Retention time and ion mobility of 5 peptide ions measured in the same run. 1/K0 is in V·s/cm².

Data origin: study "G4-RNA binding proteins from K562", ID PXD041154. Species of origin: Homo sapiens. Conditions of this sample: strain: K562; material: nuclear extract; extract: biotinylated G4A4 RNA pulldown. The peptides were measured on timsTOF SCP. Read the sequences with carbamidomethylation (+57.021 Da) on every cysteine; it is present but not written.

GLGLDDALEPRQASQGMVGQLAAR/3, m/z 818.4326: 30.3 min, 1/K0 0.953
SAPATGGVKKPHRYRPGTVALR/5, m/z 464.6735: 9.7 min, 1/K0 0.786
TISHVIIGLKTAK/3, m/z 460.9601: 17.5 min, 1/K0 0.768
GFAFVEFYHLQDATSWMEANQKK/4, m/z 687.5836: 40.0 min, 1/K0 0.968
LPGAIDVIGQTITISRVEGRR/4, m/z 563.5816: 33.2 min, 1/K0 0.822